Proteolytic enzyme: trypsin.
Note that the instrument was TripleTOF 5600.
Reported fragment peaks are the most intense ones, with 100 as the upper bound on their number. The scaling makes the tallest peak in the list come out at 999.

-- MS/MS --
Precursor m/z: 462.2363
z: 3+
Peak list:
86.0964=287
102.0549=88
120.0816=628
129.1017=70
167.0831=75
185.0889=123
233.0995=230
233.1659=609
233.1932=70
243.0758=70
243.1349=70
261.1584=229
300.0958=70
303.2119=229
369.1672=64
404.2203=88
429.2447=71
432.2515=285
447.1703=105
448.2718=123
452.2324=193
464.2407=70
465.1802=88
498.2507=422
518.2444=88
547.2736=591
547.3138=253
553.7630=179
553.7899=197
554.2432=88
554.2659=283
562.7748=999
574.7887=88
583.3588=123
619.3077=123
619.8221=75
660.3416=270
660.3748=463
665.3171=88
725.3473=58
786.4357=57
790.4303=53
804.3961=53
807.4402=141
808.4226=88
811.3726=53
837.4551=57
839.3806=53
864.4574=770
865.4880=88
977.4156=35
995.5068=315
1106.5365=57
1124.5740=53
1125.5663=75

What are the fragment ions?
303.2119 is y2 +KR | 432.2515 is y3 +E | 547.2736 is y4 +D | 660.3748 is y5 +I | 807.4402 is y6 +F | 404.2203 is y6^2 | 864.4574 is y7 +G | 995.5068 is y8 +M | 498.2507 is y8^2 | 562.7748 is y9^2 +E | 619.3077 is y10^2 +I | 261.1584 is b2 +FI | 1106.5365 is y9-18 | 553.7630 is y9-18^2 | 554.2659 is y9-17^2 | 233.1659 is a2 | 243.1349 is int(IE) | 465.1802 is int(EMGF) | 86.0964 is imm. L/I | 102.0549 is imm. E | 120.0816 is imm. F

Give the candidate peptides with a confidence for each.
FIEMGFIDEKR
Reliability: firm, 99%

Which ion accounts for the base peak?
m/z 562.7748, ion y9^2, the last 9 residues (EMGFIDEKR), charge 2+.

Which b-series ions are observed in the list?
b2.

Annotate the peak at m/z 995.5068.
m/z 995.5068 is assigned as y8, that is, the last 8 residues (MGFIDEKR), charge 1+.

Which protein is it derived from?
Prolyl endopeptidase FAP (FAP, Q12884), residues 607 to 617.